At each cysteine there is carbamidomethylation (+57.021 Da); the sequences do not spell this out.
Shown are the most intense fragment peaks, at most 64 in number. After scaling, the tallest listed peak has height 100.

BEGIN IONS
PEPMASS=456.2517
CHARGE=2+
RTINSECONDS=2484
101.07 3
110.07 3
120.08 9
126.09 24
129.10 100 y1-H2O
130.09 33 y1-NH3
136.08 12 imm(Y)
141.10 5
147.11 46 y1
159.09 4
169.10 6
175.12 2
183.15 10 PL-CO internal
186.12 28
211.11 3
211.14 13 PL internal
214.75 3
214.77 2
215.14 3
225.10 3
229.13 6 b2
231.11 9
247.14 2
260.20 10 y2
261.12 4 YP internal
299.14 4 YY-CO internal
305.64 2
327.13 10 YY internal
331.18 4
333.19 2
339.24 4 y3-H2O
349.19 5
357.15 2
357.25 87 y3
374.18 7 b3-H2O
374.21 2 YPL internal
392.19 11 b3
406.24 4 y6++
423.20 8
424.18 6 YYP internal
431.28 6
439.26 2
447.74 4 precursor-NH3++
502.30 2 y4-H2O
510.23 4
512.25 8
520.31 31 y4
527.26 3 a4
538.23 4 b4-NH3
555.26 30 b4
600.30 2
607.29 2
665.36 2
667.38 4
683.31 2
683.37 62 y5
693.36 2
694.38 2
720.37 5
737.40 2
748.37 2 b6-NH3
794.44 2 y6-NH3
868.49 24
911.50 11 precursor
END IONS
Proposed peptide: (carb)-GKYYPLK
Match probability: 85%
Not ruled out: none
Modified residues: carbamylation on the N-terminus | Formula: C44H66N10O11 | Calculated mass: 910.4913 Da | Explained intensity: 73% | Source protein: Creatine kinase M-type (Ckm, P07310)

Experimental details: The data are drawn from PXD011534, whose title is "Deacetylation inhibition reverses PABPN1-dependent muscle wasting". The sample was taken from Mus musculus. Experimental condition: genotype: PABPN1 knockdown (shRNA); extract: acetyl-lysine peptide enrichment. The peptides come from proteins digested with trypsin. Which instrument? Q Exactive.